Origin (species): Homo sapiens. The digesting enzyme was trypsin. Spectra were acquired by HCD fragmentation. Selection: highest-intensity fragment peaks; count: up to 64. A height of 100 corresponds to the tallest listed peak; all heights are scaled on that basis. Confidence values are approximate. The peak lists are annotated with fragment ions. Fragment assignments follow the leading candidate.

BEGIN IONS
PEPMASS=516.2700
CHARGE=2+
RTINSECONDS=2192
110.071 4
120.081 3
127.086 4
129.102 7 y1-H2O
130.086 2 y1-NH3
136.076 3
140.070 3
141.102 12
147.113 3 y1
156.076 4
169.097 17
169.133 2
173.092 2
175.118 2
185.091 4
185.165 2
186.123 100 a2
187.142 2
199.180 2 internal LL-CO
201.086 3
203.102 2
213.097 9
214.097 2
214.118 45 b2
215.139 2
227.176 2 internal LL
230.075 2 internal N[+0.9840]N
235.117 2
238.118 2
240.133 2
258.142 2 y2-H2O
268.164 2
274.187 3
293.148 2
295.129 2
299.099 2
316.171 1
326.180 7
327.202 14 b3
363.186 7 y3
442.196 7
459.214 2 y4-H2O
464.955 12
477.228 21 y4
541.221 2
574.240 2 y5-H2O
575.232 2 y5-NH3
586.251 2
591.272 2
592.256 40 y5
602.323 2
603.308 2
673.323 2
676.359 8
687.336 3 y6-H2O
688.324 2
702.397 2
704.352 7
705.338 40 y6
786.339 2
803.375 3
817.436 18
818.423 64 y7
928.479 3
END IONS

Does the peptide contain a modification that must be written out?
Yes, namely deamidation on N5.

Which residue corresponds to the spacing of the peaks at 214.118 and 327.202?
The gap is 113.084, which matches leucine or isoleucine (L/I), residue mass 113.084.

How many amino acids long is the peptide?
9 residues.

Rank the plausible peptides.
NVLLN[+0.9840]NSEK
Certainty: firm, 98%
Lower-ranked matches: nothing close